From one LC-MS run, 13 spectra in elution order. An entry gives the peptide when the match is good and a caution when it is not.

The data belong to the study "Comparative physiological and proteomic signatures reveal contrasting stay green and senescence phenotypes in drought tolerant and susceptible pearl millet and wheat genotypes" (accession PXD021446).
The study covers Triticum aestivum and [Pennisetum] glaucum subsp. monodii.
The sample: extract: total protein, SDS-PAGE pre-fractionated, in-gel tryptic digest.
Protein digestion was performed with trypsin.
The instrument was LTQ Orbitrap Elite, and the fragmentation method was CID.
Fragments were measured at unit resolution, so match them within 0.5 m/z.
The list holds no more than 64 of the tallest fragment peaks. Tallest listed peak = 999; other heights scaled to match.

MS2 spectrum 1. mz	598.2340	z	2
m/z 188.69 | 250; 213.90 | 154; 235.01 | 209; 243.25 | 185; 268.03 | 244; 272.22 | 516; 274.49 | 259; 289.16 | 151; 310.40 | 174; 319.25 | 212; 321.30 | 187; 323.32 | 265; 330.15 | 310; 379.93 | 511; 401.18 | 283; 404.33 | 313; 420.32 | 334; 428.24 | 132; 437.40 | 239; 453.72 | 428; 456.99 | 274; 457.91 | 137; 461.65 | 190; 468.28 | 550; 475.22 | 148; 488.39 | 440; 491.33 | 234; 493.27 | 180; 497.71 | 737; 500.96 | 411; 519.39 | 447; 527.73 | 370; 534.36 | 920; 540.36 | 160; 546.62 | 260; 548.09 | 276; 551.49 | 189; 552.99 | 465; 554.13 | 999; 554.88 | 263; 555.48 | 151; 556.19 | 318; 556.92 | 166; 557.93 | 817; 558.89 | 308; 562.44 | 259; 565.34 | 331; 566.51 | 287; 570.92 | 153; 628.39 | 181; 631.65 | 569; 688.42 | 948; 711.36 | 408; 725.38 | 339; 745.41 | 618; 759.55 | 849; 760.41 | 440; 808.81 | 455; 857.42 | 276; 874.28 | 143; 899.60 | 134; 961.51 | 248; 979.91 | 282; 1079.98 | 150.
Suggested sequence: no confident match

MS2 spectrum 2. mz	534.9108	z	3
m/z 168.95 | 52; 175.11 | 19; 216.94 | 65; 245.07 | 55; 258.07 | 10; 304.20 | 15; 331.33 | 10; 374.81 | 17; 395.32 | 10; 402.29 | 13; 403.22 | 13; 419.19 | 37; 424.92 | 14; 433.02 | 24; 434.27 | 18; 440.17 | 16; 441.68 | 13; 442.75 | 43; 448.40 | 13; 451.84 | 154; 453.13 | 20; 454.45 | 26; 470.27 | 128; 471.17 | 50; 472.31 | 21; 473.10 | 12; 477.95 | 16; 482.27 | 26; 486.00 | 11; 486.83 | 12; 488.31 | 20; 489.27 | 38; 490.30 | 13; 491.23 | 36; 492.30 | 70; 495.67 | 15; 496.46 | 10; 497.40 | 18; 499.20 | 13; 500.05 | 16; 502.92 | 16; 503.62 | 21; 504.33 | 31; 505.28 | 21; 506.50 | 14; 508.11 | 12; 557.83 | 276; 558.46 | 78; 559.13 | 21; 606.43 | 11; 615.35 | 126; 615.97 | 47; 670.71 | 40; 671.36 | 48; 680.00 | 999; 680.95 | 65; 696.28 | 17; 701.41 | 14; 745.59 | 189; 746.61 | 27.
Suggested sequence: LMEDPDQRDEAQR, probability 0.95
PTMs: none
Fragment ions: 680.00 = y11(2+), 557.83 = y9(2+), 745.59 = y12(2+), 451.84 = y7(2+), 615.35 = y10(2+) or b10(2+), 245.07 = b2, 489.27 = b4, 490.30 = b4 isotope

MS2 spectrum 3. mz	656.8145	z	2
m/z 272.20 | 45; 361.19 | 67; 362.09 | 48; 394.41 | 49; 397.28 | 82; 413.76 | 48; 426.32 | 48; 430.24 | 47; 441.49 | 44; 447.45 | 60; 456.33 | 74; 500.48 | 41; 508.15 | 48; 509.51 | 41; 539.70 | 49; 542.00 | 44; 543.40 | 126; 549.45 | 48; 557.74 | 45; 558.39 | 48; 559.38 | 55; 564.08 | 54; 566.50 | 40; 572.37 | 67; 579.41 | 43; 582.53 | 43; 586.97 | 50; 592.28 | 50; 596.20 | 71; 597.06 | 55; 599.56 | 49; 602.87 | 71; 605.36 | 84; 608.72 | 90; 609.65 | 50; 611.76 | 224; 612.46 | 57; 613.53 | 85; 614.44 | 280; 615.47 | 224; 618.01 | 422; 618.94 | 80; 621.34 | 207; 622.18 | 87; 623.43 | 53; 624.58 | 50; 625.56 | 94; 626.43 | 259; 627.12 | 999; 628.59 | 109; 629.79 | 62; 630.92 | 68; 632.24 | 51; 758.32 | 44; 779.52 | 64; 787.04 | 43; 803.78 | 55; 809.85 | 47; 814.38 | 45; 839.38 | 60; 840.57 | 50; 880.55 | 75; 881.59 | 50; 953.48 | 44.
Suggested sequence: no reliable match

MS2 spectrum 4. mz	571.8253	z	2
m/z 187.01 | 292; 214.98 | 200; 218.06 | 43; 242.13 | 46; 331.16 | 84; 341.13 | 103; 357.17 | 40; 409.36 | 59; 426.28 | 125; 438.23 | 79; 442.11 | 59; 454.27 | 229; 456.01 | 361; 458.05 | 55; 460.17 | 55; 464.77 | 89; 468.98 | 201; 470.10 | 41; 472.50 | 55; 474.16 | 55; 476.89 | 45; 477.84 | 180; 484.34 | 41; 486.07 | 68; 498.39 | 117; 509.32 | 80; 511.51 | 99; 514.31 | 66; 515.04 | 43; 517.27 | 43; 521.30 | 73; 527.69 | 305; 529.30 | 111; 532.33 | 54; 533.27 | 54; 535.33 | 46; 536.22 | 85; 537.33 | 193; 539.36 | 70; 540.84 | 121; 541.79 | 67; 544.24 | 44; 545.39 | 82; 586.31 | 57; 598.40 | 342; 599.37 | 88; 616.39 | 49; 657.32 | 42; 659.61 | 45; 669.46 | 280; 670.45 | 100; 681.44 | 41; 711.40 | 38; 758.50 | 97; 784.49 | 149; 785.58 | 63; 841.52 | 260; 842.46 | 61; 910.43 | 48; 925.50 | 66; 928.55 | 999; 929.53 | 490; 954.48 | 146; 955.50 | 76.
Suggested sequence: TLSGDAPAVIAK, probability 0.98
PTMs: none
Fragment ions: 928.55 = y10, 929.53 = y10 isotope, 456.01 = y10-H2O(2+), 598.40 = y6, 669.46 = y7, 841.52 = y9, 784.49 = y8, 341.13 = b4-H2O, 670.45 = y7 isotope, 464.77 = y10(2+), 599.37 = y6 isotope, 331.16 = y3 or a4, 545.39 = b6, 521.30 = y11(2+), 925.50 = b10, 785.58 = y8 isotope, 842.46 = y9 isotope, 474.16 = b5, 910.43 = y10-H2O, 218.06 = y2, 517.27 = a6, 484.34 = y5-NH3

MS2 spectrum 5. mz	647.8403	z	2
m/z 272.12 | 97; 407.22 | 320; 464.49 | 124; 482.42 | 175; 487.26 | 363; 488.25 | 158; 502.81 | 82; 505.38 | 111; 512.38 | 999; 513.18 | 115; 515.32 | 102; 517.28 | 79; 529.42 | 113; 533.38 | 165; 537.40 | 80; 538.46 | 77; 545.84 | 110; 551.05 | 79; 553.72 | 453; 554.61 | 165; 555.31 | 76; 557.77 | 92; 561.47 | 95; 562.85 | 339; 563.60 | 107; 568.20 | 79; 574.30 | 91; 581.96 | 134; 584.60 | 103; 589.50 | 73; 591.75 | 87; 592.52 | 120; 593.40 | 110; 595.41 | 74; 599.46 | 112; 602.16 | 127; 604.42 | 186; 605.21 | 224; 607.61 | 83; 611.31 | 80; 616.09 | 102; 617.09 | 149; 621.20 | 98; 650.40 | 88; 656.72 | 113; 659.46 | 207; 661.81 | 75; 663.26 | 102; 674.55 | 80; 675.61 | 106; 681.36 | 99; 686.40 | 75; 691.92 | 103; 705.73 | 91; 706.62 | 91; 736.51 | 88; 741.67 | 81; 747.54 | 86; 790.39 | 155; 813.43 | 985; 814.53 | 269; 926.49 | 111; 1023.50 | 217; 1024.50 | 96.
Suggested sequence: GLTPLPNDPTNR, probability 0.90
PTMs: none
Fragment ions: 512.38 = y9(2+), 813.43 = y7, 487.26 = y4, 562.85 = y10(2+), 407.22 = y7(2+), 814.53 = y7 isotope, 1023.50 = y9, 482.42 = b5, 488.25 = y4 isotope, 790.39 = b8-H2O, 602.16 = y5, 926.49 = y8, 272.12 = b3, 1024.50 = y9 isotope

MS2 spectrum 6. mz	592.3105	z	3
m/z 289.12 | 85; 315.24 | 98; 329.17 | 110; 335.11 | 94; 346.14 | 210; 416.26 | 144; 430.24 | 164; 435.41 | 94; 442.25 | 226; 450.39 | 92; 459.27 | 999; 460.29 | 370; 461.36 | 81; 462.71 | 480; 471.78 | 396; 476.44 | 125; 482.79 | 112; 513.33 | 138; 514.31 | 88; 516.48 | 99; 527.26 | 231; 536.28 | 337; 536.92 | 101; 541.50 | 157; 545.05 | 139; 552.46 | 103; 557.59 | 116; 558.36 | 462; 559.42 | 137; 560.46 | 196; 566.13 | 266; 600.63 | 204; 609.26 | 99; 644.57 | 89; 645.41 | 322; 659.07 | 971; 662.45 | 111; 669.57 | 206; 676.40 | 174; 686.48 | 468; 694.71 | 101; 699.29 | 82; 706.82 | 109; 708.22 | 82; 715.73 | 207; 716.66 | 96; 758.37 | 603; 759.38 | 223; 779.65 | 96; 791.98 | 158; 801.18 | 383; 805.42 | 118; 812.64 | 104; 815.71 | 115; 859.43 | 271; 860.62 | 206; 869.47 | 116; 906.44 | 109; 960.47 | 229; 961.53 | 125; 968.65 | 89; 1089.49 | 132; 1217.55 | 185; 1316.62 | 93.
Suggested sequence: GTGTAAVTATADRWAVAR, probability 0.30
Fragment ions: 459.27 = b6, 659.07 = y12(2+), 758.37 = y6, 558.36 = b7, 801.18 = b17(2+), 460.29 = b6 isotope, 859.43 = y17(2+), 759.38 = y6 isotope, 715.73 = b15(2+), 1217.55 = y11, 791.98 = b17-H2O(2+), 416.26 = y4 or b10(2+), 559.42 = b7 isotope, 706.82 = b15-H2O(2+), 694.71 = y13(2+), 609.26 = y11(2+), 1316.62 = y12, 289.12 = a4

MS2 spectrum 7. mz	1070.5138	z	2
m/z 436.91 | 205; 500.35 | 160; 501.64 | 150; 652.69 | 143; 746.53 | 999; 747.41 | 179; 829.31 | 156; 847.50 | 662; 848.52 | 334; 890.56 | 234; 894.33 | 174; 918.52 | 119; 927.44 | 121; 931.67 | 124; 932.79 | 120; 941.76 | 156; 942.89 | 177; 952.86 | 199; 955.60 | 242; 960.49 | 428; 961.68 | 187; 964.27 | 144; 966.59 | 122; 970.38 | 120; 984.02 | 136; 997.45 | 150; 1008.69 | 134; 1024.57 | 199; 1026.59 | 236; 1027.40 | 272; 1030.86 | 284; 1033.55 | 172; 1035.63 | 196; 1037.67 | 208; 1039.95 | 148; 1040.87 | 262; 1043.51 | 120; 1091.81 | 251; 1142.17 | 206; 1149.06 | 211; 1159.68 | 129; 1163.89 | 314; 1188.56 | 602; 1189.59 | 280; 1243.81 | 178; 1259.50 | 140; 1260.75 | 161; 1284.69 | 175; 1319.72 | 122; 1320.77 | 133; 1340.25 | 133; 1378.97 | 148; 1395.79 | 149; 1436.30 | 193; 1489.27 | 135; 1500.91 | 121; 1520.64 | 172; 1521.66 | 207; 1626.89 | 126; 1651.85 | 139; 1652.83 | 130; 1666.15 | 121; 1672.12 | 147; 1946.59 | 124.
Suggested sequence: no reliable match

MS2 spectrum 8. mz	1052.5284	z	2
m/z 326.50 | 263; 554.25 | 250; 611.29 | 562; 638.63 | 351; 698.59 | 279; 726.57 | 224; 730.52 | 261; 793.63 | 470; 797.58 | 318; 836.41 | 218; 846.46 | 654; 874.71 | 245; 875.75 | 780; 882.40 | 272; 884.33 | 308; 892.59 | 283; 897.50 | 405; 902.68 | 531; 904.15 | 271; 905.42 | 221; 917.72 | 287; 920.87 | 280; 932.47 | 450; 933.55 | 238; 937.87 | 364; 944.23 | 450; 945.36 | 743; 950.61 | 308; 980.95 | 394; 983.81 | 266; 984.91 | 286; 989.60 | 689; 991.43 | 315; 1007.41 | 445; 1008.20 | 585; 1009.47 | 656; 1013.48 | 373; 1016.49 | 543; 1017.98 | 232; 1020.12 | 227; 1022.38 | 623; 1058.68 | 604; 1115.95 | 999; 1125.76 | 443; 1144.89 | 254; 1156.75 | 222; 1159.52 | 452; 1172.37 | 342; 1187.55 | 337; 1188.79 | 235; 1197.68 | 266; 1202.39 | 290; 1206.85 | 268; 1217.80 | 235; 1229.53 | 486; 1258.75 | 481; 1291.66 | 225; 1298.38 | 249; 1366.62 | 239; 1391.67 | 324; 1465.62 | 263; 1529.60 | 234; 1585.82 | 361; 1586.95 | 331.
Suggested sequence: [Gln->pyro-Glu]-QGMAAVFQEIGGGKDVTSGLR, probability 0.35
Fragment ions: 875.75 = y8, 945.36 = b9, 989.60 = y10, 1058.68 = b10, 1229.53 = b13, 1159.52 = y12, 932.47 = y9, 1172.37 = b12, 730.52 = y7-NH3, 933.55 = y9 isotope

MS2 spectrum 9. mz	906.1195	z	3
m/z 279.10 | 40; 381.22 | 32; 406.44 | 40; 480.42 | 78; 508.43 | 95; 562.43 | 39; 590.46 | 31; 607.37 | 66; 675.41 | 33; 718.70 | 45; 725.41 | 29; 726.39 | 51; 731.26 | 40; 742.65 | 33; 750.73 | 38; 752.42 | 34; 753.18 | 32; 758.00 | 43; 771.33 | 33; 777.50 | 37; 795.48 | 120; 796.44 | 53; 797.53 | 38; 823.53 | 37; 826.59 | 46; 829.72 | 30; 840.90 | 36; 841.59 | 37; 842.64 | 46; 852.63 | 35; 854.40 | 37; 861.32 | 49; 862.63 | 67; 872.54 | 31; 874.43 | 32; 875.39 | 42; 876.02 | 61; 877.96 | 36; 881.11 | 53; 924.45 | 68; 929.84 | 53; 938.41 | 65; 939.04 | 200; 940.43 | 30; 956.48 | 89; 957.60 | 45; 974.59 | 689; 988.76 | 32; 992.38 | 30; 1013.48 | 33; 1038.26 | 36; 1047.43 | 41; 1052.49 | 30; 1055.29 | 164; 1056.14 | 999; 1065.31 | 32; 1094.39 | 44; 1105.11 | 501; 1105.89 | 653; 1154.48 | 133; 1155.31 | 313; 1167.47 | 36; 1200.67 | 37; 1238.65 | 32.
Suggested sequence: GFGFVVYADPAAVDAALQEPHTLDGR, probability 0.90
PTMs: none
Fragment ions: 1105.11 = y21(2+), 1055.29 = y20(2+), 1154.48 = y22(2+), 795.48 = y7, 508.43 = b5, 956.48 = b9, 924.45 = y8, 607.37 = b6, 796.44 = y7 isotope, 957.60 = b9 isotope, 841.59 = b8, 777.50 = y7-H2O, 1052.49 = y9

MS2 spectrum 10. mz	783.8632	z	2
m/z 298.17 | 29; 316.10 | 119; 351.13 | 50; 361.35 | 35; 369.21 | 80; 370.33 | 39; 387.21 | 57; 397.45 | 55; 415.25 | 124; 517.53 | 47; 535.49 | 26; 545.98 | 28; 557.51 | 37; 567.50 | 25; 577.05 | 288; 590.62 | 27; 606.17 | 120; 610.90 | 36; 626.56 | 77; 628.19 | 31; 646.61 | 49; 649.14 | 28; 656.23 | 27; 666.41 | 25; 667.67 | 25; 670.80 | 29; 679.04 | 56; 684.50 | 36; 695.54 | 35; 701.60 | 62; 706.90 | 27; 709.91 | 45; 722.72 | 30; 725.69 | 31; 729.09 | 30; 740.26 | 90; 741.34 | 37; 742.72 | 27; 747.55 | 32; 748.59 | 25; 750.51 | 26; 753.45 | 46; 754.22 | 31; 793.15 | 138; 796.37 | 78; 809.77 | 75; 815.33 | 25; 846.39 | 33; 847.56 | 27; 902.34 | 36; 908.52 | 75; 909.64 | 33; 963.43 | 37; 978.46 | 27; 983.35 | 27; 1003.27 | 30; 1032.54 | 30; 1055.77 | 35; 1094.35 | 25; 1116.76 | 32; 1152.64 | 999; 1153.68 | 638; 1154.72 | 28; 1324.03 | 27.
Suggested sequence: EDAVPFDFEGVWR, probability 0.95
PTMs: none
Fragment ions: 1152.64 = y9, 1153.68 = y9 isotope, 577.05 = y9(2+), 793.15 = y6, 415.25 = b4, 316.10 = b3, 908.52 = y7, 387.21 = a4, 517.53 = y4, 361.35 = y2, 909.64 = y7 isotope, 1032.54 = b9-H2O, 298.17 = b3-H2O

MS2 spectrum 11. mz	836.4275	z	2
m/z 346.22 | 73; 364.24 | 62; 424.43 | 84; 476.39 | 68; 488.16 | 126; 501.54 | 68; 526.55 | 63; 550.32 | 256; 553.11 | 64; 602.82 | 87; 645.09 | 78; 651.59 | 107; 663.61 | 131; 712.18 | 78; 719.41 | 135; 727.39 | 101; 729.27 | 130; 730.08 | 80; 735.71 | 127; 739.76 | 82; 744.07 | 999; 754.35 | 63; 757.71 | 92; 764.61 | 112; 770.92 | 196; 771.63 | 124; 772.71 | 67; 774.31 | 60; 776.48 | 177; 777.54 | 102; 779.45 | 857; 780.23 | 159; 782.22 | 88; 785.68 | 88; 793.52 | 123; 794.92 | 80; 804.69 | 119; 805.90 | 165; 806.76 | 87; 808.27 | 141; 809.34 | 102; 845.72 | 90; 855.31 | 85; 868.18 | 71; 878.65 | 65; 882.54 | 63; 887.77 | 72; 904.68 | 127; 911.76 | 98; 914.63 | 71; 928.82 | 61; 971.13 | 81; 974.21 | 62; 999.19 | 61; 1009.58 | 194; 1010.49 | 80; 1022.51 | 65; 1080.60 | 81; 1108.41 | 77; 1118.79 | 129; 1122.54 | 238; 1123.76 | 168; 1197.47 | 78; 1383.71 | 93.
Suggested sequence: no confident match

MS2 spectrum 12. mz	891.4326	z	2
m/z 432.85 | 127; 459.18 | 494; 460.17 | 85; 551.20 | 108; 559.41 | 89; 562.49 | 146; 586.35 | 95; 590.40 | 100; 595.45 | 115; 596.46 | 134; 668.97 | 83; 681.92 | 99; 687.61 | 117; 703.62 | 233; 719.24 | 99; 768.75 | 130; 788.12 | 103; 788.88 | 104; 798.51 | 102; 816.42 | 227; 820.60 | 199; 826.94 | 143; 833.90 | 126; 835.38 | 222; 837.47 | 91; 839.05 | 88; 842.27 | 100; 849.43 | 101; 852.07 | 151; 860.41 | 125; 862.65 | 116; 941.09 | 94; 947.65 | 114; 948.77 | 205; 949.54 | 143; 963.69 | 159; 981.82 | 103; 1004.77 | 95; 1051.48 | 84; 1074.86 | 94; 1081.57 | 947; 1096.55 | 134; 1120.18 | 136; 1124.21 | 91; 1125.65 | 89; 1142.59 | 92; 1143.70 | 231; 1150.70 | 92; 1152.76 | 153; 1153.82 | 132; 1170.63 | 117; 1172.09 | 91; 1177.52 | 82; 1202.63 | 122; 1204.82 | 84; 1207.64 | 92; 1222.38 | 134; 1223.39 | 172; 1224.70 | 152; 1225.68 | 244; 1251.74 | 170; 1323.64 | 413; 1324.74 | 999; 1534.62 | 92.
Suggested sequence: SSADGLVGFGAYVVPLDD, probability 0.80
Fragment ions: 459.18 = y4, 1323.64 = b14, 816.42 = b9-H2O, 948.77 = y9, 820.60 = y7, 1251.74 = y12, 1152.76 = y11, 1224.70 = b13, 1153.82 = y11 isotope, 687.61 = b8, 1125.65 = b12, 460.17 = y4 isotope

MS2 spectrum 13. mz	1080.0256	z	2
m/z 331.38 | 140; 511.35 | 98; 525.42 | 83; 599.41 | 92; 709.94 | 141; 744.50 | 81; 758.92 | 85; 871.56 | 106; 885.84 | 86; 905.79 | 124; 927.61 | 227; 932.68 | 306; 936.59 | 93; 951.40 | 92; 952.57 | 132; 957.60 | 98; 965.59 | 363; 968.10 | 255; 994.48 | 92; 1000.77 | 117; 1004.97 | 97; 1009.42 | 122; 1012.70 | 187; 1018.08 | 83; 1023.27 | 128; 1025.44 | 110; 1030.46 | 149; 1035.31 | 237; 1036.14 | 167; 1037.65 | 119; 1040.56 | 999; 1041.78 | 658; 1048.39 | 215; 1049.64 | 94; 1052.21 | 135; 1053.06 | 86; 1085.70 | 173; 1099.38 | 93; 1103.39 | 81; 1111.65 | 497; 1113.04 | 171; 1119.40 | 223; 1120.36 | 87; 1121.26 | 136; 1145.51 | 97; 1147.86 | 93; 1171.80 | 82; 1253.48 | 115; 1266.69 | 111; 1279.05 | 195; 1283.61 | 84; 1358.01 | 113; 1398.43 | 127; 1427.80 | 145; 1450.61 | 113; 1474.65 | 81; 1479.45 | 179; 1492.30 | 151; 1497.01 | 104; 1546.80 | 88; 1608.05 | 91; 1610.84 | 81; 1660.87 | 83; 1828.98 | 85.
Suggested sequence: DNPFSDDSGLAPEIWALGVR, probability 0.60
Fragment ions: 1040.56 = y9, 1111.65 = y10, 965.59 = y18(2+), 1119.40 = b11, 1048.39 = b10, 1030.46 = b10-H2O, 1120.36 = b11 isotope